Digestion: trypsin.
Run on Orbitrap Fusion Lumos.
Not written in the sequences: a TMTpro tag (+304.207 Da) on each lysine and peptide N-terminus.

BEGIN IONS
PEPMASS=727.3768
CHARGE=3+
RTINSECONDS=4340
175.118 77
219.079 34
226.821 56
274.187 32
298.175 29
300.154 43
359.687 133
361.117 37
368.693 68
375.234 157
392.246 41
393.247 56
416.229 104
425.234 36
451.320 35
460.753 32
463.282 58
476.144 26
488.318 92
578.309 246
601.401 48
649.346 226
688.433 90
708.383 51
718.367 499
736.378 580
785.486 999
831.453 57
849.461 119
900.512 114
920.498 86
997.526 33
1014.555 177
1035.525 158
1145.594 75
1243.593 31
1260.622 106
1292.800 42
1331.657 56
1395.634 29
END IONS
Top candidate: SADASLADMNDPSLITVR - very high
Elemental formula: C85[13C]7H155N23[15N]2O33S | Precursor mass error: -1.4 ppm | Cleavages seen: 17 of 17
What each peak is: y1 175.118 | y2 274.187 | int PSL 298.175 | int LAD 300.154 | int DMN 361.117 | y3 375.234 | b1 392.246 | y7 2+ 393.247 | b2 463.282 | int DMND 476.144 | y4 488.318 | b3 578.309 | y5 601.401 | b4 649.346 | y6 688.433 | a5 708.383 | b5-H2O 718.367 | b5 736.378 | y7 785.486 | b6-H2O 831.453 | b6 849.461 | y8 900.512 | b7 920.498 | y9-NH3 997.526 | y9 1014.555 | b8 1035.525 | y10 1145.594 | y11-NH3 1243.593 | y11 1260.622 | y12 1331.657 | b11 1395.634